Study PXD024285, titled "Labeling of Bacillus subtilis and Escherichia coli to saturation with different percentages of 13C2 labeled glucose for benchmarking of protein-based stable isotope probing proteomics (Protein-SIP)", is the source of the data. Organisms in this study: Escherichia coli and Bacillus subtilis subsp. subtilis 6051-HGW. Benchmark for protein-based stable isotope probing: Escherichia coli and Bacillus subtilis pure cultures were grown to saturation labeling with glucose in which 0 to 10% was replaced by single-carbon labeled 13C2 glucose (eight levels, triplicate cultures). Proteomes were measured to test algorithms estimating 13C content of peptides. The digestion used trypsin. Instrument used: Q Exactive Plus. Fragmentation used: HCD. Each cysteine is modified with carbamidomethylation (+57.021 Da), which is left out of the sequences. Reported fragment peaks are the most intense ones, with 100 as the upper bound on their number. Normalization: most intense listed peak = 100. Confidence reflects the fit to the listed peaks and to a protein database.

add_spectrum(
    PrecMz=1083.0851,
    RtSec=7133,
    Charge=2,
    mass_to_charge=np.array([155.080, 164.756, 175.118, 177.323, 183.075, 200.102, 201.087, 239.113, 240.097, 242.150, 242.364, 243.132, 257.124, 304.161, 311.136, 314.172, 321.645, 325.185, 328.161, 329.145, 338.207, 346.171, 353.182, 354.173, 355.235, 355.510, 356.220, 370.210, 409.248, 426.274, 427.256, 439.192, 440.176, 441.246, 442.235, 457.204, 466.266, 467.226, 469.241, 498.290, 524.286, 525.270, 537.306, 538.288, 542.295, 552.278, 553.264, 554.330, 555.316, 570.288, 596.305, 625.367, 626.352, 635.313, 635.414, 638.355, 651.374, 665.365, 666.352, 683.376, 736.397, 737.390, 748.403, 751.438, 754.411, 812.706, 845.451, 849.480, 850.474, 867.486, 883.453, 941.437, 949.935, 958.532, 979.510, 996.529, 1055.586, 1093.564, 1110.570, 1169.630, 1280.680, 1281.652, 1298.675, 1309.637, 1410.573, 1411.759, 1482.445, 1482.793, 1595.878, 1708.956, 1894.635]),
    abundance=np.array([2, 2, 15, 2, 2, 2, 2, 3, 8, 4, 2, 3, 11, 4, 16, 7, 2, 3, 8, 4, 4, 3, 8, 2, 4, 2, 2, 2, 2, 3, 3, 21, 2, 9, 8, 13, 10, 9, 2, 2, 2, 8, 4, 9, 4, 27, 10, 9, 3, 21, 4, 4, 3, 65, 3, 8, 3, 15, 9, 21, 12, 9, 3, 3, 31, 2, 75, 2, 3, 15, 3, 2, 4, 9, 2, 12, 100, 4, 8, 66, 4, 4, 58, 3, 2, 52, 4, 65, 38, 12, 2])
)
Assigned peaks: 175.12 (y1), 304.16 (y2), 467.23 (y3), 635.31 (y5), 748.40 (y6), 845.45 (y7), 958.53 (y8), 1055.59 (y9), 1169.63 (y10), 1298.68 (y11), 1411.76 (y12), 1482.79 (y13), 1595.88 (y14), 1708.96 (y15), 201.09 (b2), 329.15 (b3), 457.20 (b4), 570.29 (b5), 683.38 (b6), 754.41 (b7), 867.49 (b8), 996.53 (b9), 1110.57 (b10), 1281.65 (y11-NH3), 183.08 (b2-H2O), 311.14 (b3-H2O), 439.19 (b4-H2O), 440.18 (b4-NH3), 552.28 (b5-H2O), 553.26 (b5-NH3), 665.37 (b6-H2O), 666.35 (b6-NH3), 736.40 (b7-H2O), 737.39 (b7-NH3), 849.48 (b8-H2O), 850.47 (b8-NH3), 979.51 (b9-NH3), 1093.56 (b10-NH3), 542.30 (a5), 200.10 (int. AQ), 242.15 (int. QL), 243.13 (int. LE), 257.12 (int. QQ), 314.17 (int. ALE), 325.19 (int. NPL), 328.16 (int. AQQ), 355.24 (int. QLL), 370.21 (int. QQL), 427.26 (int. LALE), 441.25 (int. AQQL)
Top candidate: EAQQLLALENPLPLPAYER 99%
Mods: none; Calculated monoisotopic mass: 2164.1528 Da; Precursor mass error: +1.3 ppm; Explained intensity: 85%; Bonds covered: 16 of 18; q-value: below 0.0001; Species: Escherichia coli; Precursor neutral mass: 2164.156 Da; Order not shown by the fragments: E1-A2, P15-A16